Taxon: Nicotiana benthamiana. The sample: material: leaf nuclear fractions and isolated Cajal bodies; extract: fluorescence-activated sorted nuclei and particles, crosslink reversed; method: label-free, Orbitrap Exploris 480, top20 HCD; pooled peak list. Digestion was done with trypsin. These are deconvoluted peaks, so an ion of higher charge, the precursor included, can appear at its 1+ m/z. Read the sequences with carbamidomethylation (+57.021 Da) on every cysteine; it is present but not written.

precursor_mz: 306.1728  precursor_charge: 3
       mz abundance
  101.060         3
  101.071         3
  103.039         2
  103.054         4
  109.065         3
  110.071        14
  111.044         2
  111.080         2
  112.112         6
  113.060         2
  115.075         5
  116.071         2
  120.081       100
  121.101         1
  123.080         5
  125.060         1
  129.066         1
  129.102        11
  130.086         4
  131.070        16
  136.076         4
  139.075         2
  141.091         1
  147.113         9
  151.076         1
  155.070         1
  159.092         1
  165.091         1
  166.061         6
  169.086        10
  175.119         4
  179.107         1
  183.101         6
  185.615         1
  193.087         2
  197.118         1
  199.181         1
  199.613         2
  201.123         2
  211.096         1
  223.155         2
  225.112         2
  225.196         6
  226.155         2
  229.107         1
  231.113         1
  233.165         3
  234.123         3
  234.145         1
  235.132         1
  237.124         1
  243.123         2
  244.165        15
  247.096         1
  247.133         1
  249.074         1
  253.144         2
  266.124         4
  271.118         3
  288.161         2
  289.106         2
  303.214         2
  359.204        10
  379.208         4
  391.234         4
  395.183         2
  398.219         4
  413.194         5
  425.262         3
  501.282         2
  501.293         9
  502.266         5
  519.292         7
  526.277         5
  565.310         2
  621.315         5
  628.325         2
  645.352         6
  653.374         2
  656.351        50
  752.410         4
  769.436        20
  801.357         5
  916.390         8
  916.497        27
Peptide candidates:
* FIHQFPK, confident
Modified residues: none | Elemental formula: C46H65N11O9 | Monoisotopic mass: 915.4967 Da | Intensity explained: 61% | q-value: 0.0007 | Observed mass: 915.497 Da | Order taken from the database: none
Fragment assignments: y1 147.113, y2 244.165, y3 391.234, y4 519.292, y5 656.351, y6 769.436, b3 398.219, b3++ 199.613, b4 526.277, y1-H2O 129.102, y1-NH3 130.086, y2-H2O 226.155, y4-H2O 501.282, y4-NH3 502.266, y6-NH3 752.410, a2 233.165, precursor 916.497, internal HQ 266.124, internal IHQ 379.208, internal HQF 413.194, immonium Q 101.071, immonium H 110.071, immonium F 120.081